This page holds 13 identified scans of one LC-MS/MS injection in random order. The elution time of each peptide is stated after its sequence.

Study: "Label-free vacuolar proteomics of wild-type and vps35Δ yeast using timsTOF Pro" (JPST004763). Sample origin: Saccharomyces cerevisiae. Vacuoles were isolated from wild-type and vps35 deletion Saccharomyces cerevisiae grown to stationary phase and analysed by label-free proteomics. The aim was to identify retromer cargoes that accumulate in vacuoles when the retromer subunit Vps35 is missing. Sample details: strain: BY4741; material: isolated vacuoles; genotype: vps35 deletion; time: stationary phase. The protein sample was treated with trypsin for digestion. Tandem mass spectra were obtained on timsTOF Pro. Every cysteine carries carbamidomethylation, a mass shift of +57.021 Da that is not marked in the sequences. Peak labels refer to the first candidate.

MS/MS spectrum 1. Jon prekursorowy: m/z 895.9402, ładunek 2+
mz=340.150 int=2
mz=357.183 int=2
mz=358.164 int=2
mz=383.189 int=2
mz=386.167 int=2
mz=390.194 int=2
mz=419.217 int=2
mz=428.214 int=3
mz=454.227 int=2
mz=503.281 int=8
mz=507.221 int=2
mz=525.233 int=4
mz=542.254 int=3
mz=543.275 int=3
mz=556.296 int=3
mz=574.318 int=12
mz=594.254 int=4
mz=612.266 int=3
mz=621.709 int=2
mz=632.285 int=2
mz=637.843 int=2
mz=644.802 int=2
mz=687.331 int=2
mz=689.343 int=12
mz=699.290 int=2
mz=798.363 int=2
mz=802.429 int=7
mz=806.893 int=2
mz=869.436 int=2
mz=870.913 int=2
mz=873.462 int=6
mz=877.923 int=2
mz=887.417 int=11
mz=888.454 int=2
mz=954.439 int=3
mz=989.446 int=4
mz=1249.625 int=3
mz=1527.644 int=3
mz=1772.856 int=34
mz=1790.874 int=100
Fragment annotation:
m/z 1790.874: prec
m/z 574.318: y5
m/z 689.343: y6
m/z 887.417: prec-NH3++
m/z 503.281: y4
m/z 802.429: y7
m/z 873.462: y8
m/z 989.446: b10
m/z 525.233: b5-NH3
m/z 428.214: b4
m/z 1249.625: y12
m/z 542.254: b5
m/z 612.266: b6-NH3
m/z 390.194: y3
m/z 340.150: b3-NH3
m/z 699.290: b7-NH3
m/z 357.183: b3
Matches: {"QLDANSSTTALDALNKE": 0.99}
tR = 15.4 min

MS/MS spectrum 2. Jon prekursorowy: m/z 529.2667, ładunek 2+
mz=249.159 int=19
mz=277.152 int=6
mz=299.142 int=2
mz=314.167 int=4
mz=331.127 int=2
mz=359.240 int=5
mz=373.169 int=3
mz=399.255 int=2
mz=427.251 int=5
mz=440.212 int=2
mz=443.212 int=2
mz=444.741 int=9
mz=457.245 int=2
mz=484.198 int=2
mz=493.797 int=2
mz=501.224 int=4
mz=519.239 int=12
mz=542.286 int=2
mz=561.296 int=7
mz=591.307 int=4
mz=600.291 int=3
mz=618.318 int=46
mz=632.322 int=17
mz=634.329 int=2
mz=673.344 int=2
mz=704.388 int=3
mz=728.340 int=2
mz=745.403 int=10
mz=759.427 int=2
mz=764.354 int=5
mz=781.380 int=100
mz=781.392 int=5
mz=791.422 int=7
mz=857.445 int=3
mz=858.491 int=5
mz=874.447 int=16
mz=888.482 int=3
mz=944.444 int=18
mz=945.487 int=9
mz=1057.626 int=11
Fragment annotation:
m/z 781.380: y7
m/z 618.318: y6
m/z 249.159: a2
m/z 944.444: y8
m/z 561.296: y5
m/z 277.152: b2
m/z 764.354: y7-NH3
m/z 359.240: y3
m/z 440.212: b3
Matches: {"LYYGSDALR": 0.99}
tR = 13.0 min

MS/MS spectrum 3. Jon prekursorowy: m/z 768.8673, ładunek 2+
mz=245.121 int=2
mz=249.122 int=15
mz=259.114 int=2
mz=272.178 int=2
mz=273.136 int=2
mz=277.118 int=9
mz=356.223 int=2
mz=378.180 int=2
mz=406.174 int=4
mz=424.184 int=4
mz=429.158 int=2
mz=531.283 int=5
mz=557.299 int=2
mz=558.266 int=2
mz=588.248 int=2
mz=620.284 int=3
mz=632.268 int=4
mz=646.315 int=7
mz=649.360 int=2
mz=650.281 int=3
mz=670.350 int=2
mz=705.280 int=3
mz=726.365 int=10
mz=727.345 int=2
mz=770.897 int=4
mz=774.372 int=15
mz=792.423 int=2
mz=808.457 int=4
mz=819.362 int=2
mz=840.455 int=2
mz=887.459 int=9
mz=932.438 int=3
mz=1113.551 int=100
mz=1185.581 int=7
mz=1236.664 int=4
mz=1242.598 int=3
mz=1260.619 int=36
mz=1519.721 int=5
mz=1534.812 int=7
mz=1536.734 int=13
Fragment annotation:
m/z 1113.551: y9
m/z 1260.619: y10
m/z 249.122: a2
m/z 774.372: y6
m/z 1536.734: prec
m/z 887.459: y7
m/z 277.118: b2
m/z 646.315: y5
m/z 531.283: y4
m/z 424.184: b3
m/z 632.268: b5-H2O
m/z 406.174: b3-H2O
m/z 1242.598: y10-H2O
m/z 650.281: b5
Matches: {"EFFPELQDLNER": 0.99}
tR = 20.8 min

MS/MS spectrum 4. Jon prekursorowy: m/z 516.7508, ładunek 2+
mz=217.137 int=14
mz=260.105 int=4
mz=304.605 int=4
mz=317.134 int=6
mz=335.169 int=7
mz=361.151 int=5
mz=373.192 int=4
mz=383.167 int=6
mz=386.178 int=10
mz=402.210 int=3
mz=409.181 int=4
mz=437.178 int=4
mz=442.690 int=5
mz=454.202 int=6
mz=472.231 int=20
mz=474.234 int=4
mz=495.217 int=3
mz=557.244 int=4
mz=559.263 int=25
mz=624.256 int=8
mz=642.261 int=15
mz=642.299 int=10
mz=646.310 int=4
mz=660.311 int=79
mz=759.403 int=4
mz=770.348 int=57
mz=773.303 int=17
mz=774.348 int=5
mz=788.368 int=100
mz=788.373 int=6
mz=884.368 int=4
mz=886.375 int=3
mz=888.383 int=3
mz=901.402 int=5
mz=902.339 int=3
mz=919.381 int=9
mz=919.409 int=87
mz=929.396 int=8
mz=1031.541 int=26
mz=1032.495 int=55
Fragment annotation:
m/z 919.409: y8
m/z 660.311: y6
m/z 770.348: y7-H2O
m/z 1032.495: prec
m/z 559.263: y5
m/z 472.231: y4
m/z 217.137: a2
m/z 642.299: y6-H2O
m/z 386.178: y7-NH3++
m/z 335.169: y3
m/z 788.373: y7
m/z 454.202: int QTSH
m/z 383.167: int TSHG
m/z 901.402: y8-H2O
m/z 361.151: int MQT
m/z 474.234: b4
m/z 260.105: int MQ
m/z 373.192: b3
m/z 886.375: b8
Matches: {"IMQTSHGMK": 0.99}
tR = 6.7 min

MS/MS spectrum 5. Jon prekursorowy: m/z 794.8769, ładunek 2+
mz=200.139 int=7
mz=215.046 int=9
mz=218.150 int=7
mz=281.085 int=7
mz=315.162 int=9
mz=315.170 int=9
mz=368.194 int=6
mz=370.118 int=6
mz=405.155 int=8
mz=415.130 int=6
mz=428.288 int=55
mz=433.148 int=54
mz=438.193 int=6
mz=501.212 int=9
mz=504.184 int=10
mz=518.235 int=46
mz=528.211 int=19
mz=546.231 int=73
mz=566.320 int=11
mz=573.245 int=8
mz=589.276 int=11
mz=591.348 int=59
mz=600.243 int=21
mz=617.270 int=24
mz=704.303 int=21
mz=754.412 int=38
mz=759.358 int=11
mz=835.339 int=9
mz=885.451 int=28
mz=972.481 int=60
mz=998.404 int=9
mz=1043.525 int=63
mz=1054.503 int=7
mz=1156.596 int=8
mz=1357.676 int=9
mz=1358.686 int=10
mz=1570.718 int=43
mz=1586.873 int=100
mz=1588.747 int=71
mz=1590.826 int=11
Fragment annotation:
m/z 546.231: b5
m/z 1588.747: prec
m/z 1043.525: y9
m/z 972.481: y8
m/z 591.348: y5
m/z 428.288: y4
m/z 433.148: b4
m/z 518.235: a5
m/z 754.412: y6
m/z 885.451: y7
m/z 617.270: b6
m/z 600.243: b6-NH3
m/z 704.303: b7
m/z 589.276: a6
m/z 759.358: y13++
m/z 1358.686: y12 iso1
m/z 835.339: b8
m/z 315.162: int SNL
m/z 998.404: b9
m/z 1357.676: y12
m/z 405.155: a4
m/z 1156.596: y10
m/z 200.139: y2-H2O
m/z 218.150: y2
Matches: {"ACSNLASMYYPLAK": 0.99}
tR = 18.2 min

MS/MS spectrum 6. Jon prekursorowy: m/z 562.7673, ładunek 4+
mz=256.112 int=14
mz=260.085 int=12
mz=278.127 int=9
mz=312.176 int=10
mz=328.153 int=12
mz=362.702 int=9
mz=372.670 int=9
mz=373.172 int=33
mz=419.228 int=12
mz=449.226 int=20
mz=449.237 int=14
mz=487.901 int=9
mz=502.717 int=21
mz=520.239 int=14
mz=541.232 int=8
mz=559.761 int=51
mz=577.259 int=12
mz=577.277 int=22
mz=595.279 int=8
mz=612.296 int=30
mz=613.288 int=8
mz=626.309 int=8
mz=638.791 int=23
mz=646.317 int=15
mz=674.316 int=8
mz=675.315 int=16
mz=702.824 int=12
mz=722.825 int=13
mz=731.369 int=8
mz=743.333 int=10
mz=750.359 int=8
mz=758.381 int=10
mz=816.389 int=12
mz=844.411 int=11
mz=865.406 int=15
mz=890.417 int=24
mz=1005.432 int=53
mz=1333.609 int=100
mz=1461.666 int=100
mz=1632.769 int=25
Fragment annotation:
m/z 1461.666: y13
m/z 1333.609: y11
m/z 1005.432: y7
m/z 559.761: y8++
m/z 373.172: b4
m/z 612.296: y4
m/z 890.417: y6
m/z 638.791: y10++
m/z 646.317: a7
m/z 520.239: b5
m/z 449.237: y3
m/z 722.825: y13-NH3++
m/z 702.824: y12++
m/z 816.389: y15++
m/z 260.085: b3
m/z 844.411: b9
m/z 312.176: y2
m/z 743.333: y5
m/z 487.901: y13+++
m/z 595.279: y9++
m/z 674.316: b7
Matches: {"GSDIFPGLGAGSALDFMYHHR": 0.99}
tR = 22.6 min

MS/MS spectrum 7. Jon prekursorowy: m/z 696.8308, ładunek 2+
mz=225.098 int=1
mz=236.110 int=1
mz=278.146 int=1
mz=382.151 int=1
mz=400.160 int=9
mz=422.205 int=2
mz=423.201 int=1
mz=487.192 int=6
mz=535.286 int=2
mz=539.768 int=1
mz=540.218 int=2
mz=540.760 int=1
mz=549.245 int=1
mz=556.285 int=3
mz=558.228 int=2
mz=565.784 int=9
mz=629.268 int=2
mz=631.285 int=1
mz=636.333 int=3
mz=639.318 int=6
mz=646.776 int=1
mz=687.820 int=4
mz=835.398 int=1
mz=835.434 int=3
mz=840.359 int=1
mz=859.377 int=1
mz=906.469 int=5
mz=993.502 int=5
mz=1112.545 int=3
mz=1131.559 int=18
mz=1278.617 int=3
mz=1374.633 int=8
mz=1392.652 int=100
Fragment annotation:
m/z 1392.652: prec
m/z 400.160: b3
m/z 565.784: y11++
m/z 487.192: b4
m/z 639.318: y12++
m/z 993.502: y10
m/z 906.469: y9
m/z 687.820: prec-H2O++
m/z 636.333: y6
m/z 835.434: y8
m/z 1112.545: y11-H2O
m/z 558.228: b5
m/z 629.268: b6
m/z 422.205: y4
m/z 540.218: b5-H2O
m/z 535.286: y5
m/z 382.151: b3-H2O
m/z 840.359: b8-H2O
Matches: {"DFHSAAQTLGSMK": 0.99}
tR = 13.9 min

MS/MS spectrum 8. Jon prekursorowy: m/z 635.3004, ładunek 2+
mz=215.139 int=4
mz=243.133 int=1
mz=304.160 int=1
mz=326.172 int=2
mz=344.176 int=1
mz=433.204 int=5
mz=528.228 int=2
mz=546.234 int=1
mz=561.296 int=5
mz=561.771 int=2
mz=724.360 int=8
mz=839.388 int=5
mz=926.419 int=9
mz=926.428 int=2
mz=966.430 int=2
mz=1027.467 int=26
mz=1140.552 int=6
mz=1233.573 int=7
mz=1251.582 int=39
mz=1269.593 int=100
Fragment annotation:
m/z 1269.593: prec
m/z 1027.467: y8
m/z 926.419: y7
m/z 724.360: y5
m/z 1140.552: y9
m/z 433.204: y3
m/z 561.296: y4
m/z 839.388: y6
m/z 215.139: a2
m/z 528.228: b5-H2O
m/z 561.771: y9-H2O++
m/z 326.172: b3-H2O
m/z 966.430: b8
m/z 344.176: b3
m/z 304.160: y2
m/z 243.133: b2
m/z 546.234: b5
Matches: {"ELTSDYKEER": 0.99}
tR = 7.6 min

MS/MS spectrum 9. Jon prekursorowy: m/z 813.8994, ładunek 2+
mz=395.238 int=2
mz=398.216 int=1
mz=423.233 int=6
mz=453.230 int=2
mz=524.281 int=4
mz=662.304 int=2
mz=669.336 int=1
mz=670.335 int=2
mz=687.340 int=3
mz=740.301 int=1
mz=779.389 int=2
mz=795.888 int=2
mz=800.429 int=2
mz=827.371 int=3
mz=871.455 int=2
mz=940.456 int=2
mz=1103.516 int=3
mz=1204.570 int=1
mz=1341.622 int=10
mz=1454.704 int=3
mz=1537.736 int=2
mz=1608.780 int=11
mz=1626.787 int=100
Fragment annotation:
m/z 1626.787: prec
m/z 1341.622: y11
m/z 423.233: b4
m/z 524.281: b5
m/z 827.371: y7
m/z 687.340: b6
m/z 1454.704: y12
m/z 1103.516: y9
m/z 871.455: b8
m/z 662.304: y11-H2O++
m/z 940.456: y8
m/z 453.230: y3
m/z 800.429: b7
m/z 395.238: a4
m/z 1537.736: y13-H2O
m/z 1204.570: y10
m/z 669.336: b6-H2O
Matches: {"ATIHTYLATSDMFR": 0.99}
tR = 17.2 min

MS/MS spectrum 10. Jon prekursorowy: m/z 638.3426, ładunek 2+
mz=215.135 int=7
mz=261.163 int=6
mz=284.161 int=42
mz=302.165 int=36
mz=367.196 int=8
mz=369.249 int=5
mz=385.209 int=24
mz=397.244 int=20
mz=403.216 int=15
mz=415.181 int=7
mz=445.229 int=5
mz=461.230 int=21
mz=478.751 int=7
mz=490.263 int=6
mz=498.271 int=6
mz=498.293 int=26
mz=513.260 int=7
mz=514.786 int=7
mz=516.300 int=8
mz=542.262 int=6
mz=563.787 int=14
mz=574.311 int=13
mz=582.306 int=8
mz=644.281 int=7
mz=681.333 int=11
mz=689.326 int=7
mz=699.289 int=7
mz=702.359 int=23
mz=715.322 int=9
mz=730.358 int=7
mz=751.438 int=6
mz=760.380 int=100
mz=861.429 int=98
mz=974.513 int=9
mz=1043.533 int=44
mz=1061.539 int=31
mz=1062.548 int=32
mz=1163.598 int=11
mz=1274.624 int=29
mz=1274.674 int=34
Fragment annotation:
m/z 760.380: y7
m/z 861.429: y8
m/z 1043.533: y10-H2O
m/z 284.161: b3-H2O
m/z 302.165: b3
m/z 1062.548: y10 iso1
m/z 1061.539: y10
m/z 498.293: b5-H2O
m/z 702.359: b7
m/z 461.230: y4
m/z 397.244: b4-H2O
m/z 403.216: int TSLT
m/z 574.311: y5
m/z 974.513: y9
m/z 516.300: b5
m/z 215.135: b2
m/z 478.751: y9-H2O++
Matches: {"ITSLTGELENAK": 0.99}
tR = 14.6 min

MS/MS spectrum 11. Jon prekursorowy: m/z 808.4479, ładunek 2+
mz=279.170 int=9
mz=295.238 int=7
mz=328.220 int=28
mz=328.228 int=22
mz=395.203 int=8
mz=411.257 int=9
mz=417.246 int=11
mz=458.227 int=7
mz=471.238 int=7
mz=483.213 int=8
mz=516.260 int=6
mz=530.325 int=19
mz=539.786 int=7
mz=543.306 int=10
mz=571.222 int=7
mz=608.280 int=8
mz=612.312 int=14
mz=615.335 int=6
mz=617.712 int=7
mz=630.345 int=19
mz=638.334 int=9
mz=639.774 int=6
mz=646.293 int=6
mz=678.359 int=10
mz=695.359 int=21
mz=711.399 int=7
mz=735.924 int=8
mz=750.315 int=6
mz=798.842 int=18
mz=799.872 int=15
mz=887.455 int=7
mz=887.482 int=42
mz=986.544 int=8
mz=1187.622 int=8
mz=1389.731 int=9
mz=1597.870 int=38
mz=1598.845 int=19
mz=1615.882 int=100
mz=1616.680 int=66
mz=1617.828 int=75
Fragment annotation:
m/z 1615.882: prec
m/z 887.482: y7
m/z 328.220: b3
m/z 695.359: y12++
m/z 530.325: y4
m/z 630.345: b6
m/z 417.246: y3
m/z 543.306: b5
m/z 411.257: b4-H2O
m/z 1389.731: y12
m/z 986.544: y8
m/z 1187.622: y10
m/z 711.399: b7-H2O
Matches: {"LITTNSVEEVILER": 0.99}
tR = 20.7 min

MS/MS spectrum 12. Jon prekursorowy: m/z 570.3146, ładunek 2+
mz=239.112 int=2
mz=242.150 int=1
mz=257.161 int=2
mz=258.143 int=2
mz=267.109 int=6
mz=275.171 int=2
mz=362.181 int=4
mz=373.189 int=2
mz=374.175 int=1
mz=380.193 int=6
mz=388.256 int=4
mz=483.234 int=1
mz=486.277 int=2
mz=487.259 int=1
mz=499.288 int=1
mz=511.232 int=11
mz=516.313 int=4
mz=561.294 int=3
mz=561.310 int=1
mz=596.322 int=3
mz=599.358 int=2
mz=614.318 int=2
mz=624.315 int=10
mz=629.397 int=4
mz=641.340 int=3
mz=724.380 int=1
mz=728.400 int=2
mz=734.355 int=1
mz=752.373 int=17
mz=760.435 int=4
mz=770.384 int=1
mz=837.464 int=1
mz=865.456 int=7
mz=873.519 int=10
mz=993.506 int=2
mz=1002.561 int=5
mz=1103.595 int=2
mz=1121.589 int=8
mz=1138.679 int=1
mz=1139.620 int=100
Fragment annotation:
m/z 1139.620: prec
m/z 752.373: b6
m/z 511.232: b4
m/z 873.519: y7
m/z 624.315: b5
m/z 865.456: b7
m/z 267.109: b2
m/z 380.193: b3
m/z 1002.561: y8
m/z 760.435: y6
m/z 516.313: y4
m/z 388.256: y3
m/z 362.181: b3-H2O
m/z 629.397: y5
m/z 596.322: a5
m/z 257.161: y2-H2O
m/z 993.506: b8
m/z 258.143: y2-NH3
m/z 239.112: a2
m/z 373.189: int MIQ
m/z 275.171: y2
m/z 483.234: a4
m/z 837.464: a7
m/z 724.380: a6
m/z 374.175: int ELM
m/z 561.310: prec-H2O++
m/z 734.355: b6-H2O
m/z 487.259: int ELMI
m/z 499.288: y4-NH3
m/z 242.150: int IQ
Matches: {"HELMIQLQK": 0.99}
tR = 13.9 min

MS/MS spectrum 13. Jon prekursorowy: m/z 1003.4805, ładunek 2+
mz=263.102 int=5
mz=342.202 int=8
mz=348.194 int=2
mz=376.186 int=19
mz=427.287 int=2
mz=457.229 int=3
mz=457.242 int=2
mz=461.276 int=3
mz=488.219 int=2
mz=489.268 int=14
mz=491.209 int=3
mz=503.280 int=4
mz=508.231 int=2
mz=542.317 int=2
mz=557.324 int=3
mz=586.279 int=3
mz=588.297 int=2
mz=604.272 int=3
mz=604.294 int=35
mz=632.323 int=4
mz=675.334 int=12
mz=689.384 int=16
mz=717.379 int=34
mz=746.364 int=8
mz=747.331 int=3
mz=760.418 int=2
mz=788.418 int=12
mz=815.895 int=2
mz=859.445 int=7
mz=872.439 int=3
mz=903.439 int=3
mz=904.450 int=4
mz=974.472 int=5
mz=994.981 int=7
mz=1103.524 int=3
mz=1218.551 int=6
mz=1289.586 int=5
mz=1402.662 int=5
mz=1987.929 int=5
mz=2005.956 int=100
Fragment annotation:
m/z 2005.956: prec
m/z 604.294: b5
m/z 717.379: b6
m/z 376.186: b3
m/z 689.384: a6
m/z 489.268: b4
m/z 788.418: b7
m/z 746.364: y6
m/z 342.202: int DLL
m/z 859.445: y7
m/z 994.981: prec-NH3++
m/z 1218.551: y10
m/z 263.102: b2
m/z 974.472: y8
m/z 1289.586: y11
m/z 1402.662: y12
m/z 632.323: y5
m/z 503.280: y4
m/z 457.229: int DLLD
m/z 903.439: b8
m/z 461.276: a4
m/z 586.279: b5-H2O
m/z 872.439: y15++
m/z 1103.524: y9
m/z 760.418: a7
m/z 815.895: y14++
m/z 348.194: a3
Matches: {"FDLLDIADEDLNEDQIK": 0.99}
tR = 24.8 min